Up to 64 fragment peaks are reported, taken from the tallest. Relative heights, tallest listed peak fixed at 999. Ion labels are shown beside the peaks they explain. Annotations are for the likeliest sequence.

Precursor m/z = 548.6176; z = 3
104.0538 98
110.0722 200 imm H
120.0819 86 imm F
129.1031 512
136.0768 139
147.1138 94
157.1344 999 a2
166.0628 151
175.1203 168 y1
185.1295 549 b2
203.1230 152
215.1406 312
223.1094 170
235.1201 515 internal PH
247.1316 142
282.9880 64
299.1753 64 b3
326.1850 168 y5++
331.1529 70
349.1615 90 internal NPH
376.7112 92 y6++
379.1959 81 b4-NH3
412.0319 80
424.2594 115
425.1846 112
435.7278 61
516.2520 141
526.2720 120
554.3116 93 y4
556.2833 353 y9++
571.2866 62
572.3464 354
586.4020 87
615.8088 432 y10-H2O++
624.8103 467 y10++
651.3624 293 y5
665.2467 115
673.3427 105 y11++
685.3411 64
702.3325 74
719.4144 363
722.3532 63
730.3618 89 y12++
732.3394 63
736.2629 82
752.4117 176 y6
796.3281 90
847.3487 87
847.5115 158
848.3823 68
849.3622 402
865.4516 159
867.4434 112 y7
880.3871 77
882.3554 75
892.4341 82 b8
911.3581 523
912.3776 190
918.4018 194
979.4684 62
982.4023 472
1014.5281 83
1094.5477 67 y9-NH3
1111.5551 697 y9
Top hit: ALNPHPFDTPEHLR
Confidence: very high
Mods: none | Molecular formula: C74H110N22O21 | Error: +5.7 ppm | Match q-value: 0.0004 | Protein match: C_GCAxxG_C_C family probable redox protein (SAMN02745219_02990, A0A1M6KWE7) | Residues: 109-122 | Measured neutral mass: 1642.831 Da | Residues the ladder does not order: A1-L2, P6-F7, E11-L13

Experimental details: Biological source: Desulfofundulus sp. TPOSR. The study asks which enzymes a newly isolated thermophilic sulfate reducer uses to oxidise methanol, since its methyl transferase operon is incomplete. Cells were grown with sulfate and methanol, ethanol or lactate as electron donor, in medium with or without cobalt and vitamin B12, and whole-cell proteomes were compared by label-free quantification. Digest: trypsin. Recorded with HCD fragmentation (instrument: Orbitrap Exploris 480).